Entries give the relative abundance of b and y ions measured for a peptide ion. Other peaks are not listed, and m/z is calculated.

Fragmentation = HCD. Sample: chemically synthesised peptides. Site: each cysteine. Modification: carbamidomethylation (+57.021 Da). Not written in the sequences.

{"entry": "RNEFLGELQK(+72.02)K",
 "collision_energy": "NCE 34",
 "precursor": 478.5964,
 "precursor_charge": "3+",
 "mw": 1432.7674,
 "m_z": [147.113, 271.151, 294.689, 347.229, 400.194, 423.709, 475.287, 547.262, 588.372, 660.346, 717.368, 774.436, 846.410, 887.520],
 "intensity": [24, 8, 5, 52, 95, 5, 15, 100, 28, 20, 17, 45, 25, 4],
 "assignment": ["y1", "b2", "y4++", "y2", "b3", "b7++", "y3", "b4", "y4", "b5", "b6", "y6", "b7", "y7"]}

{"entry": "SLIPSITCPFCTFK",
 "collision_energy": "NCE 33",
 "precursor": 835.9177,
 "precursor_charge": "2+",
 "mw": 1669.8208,
 "m_z": [147.113, 201.123, 314.207, 555.260, 679.318, 799.381, 959.411, 1060.459, 1173.543, 1260.575, 1357.628],
 "intensity": [19, 100, 10, 18, 19, 99, 44, 83, 32, 28, 88],
 "assignment": ["y1", "b2", "b3", "y4", "y11++", "y6", "y7", "y8", "y9", "y10", "y11"]}

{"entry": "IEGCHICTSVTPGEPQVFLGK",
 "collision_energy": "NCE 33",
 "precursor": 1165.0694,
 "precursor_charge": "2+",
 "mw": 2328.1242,
 "m_z": [147.113, 204.134, 317.218, 464.287, 597.245, 710.329, 788.466, 870.360, 1071.583, 1157.508, 1172.631, 1258.555, 1541.672],
 "intensity": [39, 65, 51, 58, 53, 95, 100, 41, 98, 51, 54, 60, 89],
 "assignment": ["y1", "y2", "y3", "y4", "b5", "b6", "y7", "b7", "y10", "b10", "y11", "b11", "b14"]}

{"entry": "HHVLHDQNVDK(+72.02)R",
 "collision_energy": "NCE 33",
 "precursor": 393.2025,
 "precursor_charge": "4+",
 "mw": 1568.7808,
 "m_z": [138.066, 175.119, 247.126, 275.125, 312.672, 370.185, 374.194, 375.235, 434.215, 487.278, 490.262, 491.236, 739.363],
 "intensity": [5, 30, 7, 35, 10, 40, 12, 100, 27, 15, 68, 15, 9],
 "assignment": ["b2++", "y1", "b6+++", "b2", "b5++", "b6++", "b3", "y2", "b7++", "b4", "y3", "b8++", "b6"]}

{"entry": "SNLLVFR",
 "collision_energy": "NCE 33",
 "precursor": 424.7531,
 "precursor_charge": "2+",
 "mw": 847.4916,
 "m_z": [175.119, 202.082, 315.166, 322.187, 421.256, 534.340, 647.424, 761.467],
 "intensity": [57, 93, 14, 27, 100, 87, 55, 2],
 "assignment": ["y1", "b2", "b3", "y2", "y3", "y4", "y5", "y6"]}

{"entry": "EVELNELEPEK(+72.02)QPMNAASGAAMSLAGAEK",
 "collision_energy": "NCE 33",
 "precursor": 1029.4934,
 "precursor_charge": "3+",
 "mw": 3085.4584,
 "m_z": [147.113, 229.118, 276.155, 347.193, 358.161, 404.214, 471.245, 475.251, 582.290, 585.288, 588.335, 675.367, 714.330, 788.877, 806.408, 827.415, 877.445, 948.482, 956.457, 1005.503, 1066.012, 1092.535, 1163.573, 1234.610, 1348.653, 1470.684, 1576.746],
 "intensity": [8, 17, 10, 10, 28, 47, 9, 41, 7, 11, 16, 22, 32, 16, 28, 9, 45, 18, 27, 51, 21, 83, 100, 37, 28, 95, 86],
 "assignment": ["y1", "b2", "y2", "y3", "b3", "y4", "b4", "y5", "y13++", "b5", "y6", "y7", "b6", "y17++", "y8", "b7", "y9", "y10", "b8", "y11", "y21++", "y12", "y13", "y14", "y15", "b28++", "y17"]}

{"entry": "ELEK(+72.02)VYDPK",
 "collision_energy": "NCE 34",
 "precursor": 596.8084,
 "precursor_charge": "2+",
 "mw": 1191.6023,
 "m_z": [147.113, 243.134, 244.166, 359.193, 372.177, 411.224, 522.256, 572.293, 621.324, 671.361, 821.440, 949.451, 950.483, 1063.567],
 "intensity": [9, 7, 100, 8, 1, 9, 15, 3, 21, 1, 13, 1, 13, 1],
 "assignment": ["y1", "b2", "y2", "y3", "b3", "y6++", "y4", "b4", "y5", "b5", "y6", "b7", "y7", "y8"]}

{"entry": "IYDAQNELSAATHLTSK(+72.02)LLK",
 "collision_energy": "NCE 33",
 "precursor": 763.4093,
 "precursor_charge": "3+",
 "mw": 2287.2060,
 "m_z": [147.113, 187.144, 260.197, 277.155, 373.281, 392.182, 463.219, 506.313, 556.837, 573.397, 591.277, 592.356, 627.874, 660.429, 671.390, 727.932, 761.477, 792.454, 849.475, 874.561, 913.505, 949.023, 1006.537, 1011.620, 1088.068, 1112.667, 1183.704, 1254.742, 1341.774, 1454.858, 1583.900, 1697.943],
 "intensity": [47, 4, 32, 54, 21, 72, 12, 20, 6, 10, 4, 7, 11, 23, 36, 44, 51, 20, 38, 50, 17, 38, 62, 51, 24, 59, 52, 50, 100, 35, 12, 12],
 "assignment": ["y1", "y3++", "y2", "b2", "y3", "b3", "b4", "y8++", "y9++", "y4", "b5", "y10++", "y11++", "y5", "y12++", "y13++", "y6", "y14++", "y15++", "y7", "y16++", "y17++", "y18++", "y8", "y19++", "y9", "y10", "y11", "y12", "y13", "y14", "y15"]}

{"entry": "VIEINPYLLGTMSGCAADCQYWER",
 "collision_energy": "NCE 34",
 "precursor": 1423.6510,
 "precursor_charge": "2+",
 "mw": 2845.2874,
 "m_z": [175.119, 213.160, 304.162, 342.202, 455.286, 490.241, 569.329, 653.304, 666.382, 781.363, 829.445, 941.393, 942.529, 1056.420, 1127.458, 1198.495, 1358.525, 1415.547, 1502.579, 1633.619, 1734.667, 1791.688, 1904.772],
 "intensity": [57, 100, 19, 99, 17, 32, 16, 21, 6, 13, 14, 95, 9, 25, 15, 19, 9, 38, 46, 22, 9, 58, 28],
 "assignment": ["y1", "b2", "y2", "b3", "b4", "y3", "b5", "y4", "b6", "y5", "b7", "y6", "b8", "y7", "y8", "y9", "y10", "y11", "y12", "y13", "y14", "y15", "y16"]}